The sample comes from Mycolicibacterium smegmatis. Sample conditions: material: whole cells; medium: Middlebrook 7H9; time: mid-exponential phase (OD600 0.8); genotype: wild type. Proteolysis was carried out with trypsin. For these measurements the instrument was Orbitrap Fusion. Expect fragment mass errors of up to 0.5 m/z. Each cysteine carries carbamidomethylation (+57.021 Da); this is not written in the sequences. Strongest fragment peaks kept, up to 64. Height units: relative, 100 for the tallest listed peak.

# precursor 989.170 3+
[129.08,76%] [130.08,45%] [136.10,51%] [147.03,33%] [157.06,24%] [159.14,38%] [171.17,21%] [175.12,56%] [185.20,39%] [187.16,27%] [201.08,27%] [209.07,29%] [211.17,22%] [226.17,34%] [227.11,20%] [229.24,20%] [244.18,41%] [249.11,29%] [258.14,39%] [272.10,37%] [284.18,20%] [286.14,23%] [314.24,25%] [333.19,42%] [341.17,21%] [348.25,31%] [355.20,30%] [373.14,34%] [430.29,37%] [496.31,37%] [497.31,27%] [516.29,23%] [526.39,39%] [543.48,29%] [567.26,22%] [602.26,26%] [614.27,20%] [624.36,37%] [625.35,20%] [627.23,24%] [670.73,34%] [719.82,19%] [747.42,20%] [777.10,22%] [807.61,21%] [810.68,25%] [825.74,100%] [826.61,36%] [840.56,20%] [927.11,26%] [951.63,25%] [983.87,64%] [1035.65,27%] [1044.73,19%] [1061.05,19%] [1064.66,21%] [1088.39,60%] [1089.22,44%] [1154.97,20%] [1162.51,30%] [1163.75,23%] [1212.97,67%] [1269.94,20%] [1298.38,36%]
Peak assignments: 147.03 y1+ | 333.19 y3+ | 496.31 y4+ | 567.26 y5+ | 284.18 y5++ | 624.36 y6+ | 777.10 y14++ | 825.74 y15++ | 1088.39 y20++ | 244.18 b2+ | 373.14 b3+ | 187.16 b3++ | 430.29 b4+ | 272.10 b5++ | 129.08 y1-H2O+ | 226.17 b2-H2O+ | 355.20 b3-H2O+ | 136.10 immonium Y | 159.14 immonium W
Likeliest peptide: DKEGLTFPLLSDPDRSVLTAWGAYGEK
Estimated confidence: confident
Molecular formula: C134H205N33O43; Cleavages seen: 12 of 26; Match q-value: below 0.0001; Protein match: thioredoxin-dependent peroxiredoxin (MSMEG_4753, A0R1H3); Position in protein: 86-112; Species: Mycolicibacterium smegmatis; Observed mass: 2964.488 Da